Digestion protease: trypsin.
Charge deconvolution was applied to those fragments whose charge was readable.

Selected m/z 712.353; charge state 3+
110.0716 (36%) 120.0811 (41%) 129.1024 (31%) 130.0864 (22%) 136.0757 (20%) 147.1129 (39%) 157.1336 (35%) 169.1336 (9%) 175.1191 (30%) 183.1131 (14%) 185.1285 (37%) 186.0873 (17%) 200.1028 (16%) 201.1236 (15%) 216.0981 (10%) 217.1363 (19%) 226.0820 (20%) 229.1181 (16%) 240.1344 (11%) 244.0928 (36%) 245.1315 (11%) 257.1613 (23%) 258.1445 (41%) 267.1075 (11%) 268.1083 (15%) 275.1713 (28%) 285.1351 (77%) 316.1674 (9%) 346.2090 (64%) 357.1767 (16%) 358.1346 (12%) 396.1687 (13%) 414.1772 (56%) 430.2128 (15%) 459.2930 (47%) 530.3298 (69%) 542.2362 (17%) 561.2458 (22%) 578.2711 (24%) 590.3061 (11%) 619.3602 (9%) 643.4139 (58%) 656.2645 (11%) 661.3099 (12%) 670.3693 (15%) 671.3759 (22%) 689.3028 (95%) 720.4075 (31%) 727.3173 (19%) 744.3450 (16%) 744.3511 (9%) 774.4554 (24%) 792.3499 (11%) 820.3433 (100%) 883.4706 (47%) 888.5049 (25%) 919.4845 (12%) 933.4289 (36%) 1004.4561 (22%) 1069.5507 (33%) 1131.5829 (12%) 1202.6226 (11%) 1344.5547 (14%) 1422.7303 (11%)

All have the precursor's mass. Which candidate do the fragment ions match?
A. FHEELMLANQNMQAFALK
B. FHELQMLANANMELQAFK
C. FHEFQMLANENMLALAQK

It is C, FHEFQMLANENMLALAQK.

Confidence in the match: 99%
Explained peaks:
y1: 147.1129
y2: 275.1713
y3: 346.2090
y4: 459.2930
y5: 530.3298
y6: 643.4139
y7: 774.4554
y8: 888.5049
y10: 1131.5829
y11: 1202.6226
b2: 285.1351
b3: 414.1772
b4: 561.2458
b5: 689.3028
b6: 820.3433
b7: 933.4289
y1-H2O: 129.1024
y1-NH3: 130.0864
y2-H2O: 257.1613
y2-NH3: 258.1445
b3-H2O: 396.1687
a5: 661.3099
a6: 792.3499
internal-LA-CO: 157.1336
internal-LA: 185.1285
internal-AN: 186.0873
internal-AQ: 200.1028
internal-NE-CO: 216.0981
internal-ML-CO: 217.1363
internal-NE-H2O: 226.0820
internal-NE: 244.0928
internal-ML: 245.1315
internal-HE: 267.1075
internal-MLA: 316.1674
internal-NEN: 358.1346
internal-MLAN: 430.2128
internal-HEFQ: 542.2362
Imm-H: 110.0716
Imm-F: 120.0811